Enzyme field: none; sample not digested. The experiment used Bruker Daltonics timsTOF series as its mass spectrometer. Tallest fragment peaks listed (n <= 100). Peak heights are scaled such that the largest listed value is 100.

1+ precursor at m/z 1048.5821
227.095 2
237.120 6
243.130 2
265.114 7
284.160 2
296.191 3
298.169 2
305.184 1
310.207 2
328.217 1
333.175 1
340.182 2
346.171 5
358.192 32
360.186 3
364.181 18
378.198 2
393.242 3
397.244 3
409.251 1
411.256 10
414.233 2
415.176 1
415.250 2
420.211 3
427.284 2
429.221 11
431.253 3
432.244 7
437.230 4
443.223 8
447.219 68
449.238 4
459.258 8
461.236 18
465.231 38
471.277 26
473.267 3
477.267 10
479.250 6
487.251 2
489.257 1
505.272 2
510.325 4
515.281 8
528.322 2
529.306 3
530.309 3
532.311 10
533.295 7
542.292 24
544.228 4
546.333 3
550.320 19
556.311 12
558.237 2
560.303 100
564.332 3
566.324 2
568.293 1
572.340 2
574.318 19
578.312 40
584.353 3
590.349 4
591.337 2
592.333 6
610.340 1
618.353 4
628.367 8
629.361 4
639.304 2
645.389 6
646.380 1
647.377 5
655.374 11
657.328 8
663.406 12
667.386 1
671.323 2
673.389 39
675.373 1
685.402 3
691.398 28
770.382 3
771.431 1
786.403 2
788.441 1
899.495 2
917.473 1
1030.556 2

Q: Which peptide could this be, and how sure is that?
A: TYVTILPEL
Probability correct: 99%

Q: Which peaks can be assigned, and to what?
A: y3 = 358.192, y4 = 471.277, y5 = 584.353, y6 = 685.402, b2 = 265.114, b3 = 364.181, b4 = 465.231, b5 = 578.312, b6 = 691.398, b7 = 788.441, b8 = 917.473, y2-H2O = 243.130, y3-H2O = 340.182, y6-H2O = 667.386, b4-H2O = 447.219, b5-H2O = 560.303, b6-H2O = 673.389, b8-H2O = 899.495, a2 = 237.120, a4 = 437.230, a5 = 550.320, a6 = 663.406, parent-H2O = 1030.556, int(PE) = 227.095, int(TIL-H2O) = 310.207, int(TIL) = 328.217, int(VTIL) = 427.284, int(YVTI) = 477.267

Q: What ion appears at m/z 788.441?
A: The ion b7 accounts for m/z 788.441: the first 7 residues (TYVTILP), charge 1+.

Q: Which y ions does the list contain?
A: y3, y4, y5 and y6.

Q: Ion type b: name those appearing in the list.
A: b2, b3, b4, b5, b6, b7 and b8.

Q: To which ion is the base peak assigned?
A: m/z 560.303 corresponds to b5-H2O, i.e. the first 5 residues (TYVTI), charge 1+ after loss of water.